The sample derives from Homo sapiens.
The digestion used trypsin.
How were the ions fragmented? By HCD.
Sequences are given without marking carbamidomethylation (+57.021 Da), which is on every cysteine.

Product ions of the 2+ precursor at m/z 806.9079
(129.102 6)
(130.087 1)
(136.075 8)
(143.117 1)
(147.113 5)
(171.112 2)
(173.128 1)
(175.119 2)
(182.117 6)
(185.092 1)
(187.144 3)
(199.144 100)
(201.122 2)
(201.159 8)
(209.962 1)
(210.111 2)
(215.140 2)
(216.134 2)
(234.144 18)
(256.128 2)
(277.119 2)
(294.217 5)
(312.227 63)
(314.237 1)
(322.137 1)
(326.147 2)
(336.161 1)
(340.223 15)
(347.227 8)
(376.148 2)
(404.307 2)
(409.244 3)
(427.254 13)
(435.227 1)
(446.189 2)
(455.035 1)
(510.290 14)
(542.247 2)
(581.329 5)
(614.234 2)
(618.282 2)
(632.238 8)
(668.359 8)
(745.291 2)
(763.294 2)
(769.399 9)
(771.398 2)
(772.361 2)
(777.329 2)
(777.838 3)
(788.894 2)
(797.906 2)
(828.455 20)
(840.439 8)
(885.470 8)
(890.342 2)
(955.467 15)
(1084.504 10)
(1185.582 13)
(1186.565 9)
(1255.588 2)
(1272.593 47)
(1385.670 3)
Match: (ac)-KGLSTEDATSAYISK (prob. 99%)
PTMs: acetylation on the N-terminus
Chemical formula: C69H113N17O27
Calculated monoisotopic mass: 1611.7992 Da
Mass error: +1.3 ppm
Explained intensity: 35%
Bond coverage: 13 of 14
Source protein: Acyl-CoA-binding domain-containing protein 7 (ACBD7, Q8N6N7)
Residues: 64-78
Peak identities:
m/z 147.113: y1
m/z 234.144: y2
m/z 347.227: y3
m/z 510.290: y4
m/z 581.329: y5
m/z 668.359: y6
m/z 769.399: y7
m/z 840.439: y8
m/z 955.467: y9
m/z 1084.504: y10
m/z 1272.593: y12
m/z 1385.670: y13
m/z 171.112: b1
m/z 129.102: y1-H2O
m/z 130.087: y1-NH3
m/z 216.134: y2-H2O
m/z 143.117: a1
m/z 797.906: precursor-H2O++
m/z 322.137: int(SAY)
m/z 136.075: imm. Y